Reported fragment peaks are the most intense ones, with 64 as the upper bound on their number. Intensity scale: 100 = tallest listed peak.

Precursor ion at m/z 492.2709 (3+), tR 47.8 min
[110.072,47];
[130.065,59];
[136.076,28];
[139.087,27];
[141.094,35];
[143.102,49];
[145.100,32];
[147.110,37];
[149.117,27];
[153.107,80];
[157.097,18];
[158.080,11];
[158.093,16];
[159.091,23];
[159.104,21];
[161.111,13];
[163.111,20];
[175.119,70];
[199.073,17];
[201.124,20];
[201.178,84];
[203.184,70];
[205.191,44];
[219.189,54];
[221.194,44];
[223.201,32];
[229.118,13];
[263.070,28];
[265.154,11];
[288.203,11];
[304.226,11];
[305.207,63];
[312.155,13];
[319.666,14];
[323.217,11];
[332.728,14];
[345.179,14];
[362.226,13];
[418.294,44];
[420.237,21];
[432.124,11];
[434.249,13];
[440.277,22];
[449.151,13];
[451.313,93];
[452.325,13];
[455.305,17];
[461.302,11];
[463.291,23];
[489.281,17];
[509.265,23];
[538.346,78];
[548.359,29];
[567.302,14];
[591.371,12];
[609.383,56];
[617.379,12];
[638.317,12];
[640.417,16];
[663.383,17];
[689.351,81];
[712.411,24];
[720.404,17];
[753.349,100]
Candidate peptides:
#1 [iTRAQ8plex]-WM[Oxidation]DLASK[iTRAQ8plex], 90%
Modifications: an iTRAQ 8-plex tag on the N-terminus, oxidation on M2 and an iTRAQ 8-plex tag on K7 | Theoretical neutral mass: 1473.8111 Da | Mass error: -13.7 ppm | Stretches of unproven order: W1-M2
Fragment annotation: W immonium 159.091, y1 451.313, a1 463.291, y2 538.346, y3-H2O 591.371, y3 609.383, b2 638.317, b3-CH4SO 689.351, b3 753.349

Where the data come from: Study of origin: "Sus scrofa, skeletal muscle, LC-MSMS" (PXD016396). Source species: Sus scrofa domesticus. Conditions of this sample: run type: fraction series; strain: Duroc x Landrace x Large White crossbred; material: longissimus dorsi skeletal muscle; multiplexed diets: control (1.31% lysine), lysine deficiency (0.83% lysine), lysine rescue, pooled reference; fraction: 14. Proteins were proteolysed with trypsin. Mass spectrometer: Orbitrap Fusion. Fragmentation method: HCD.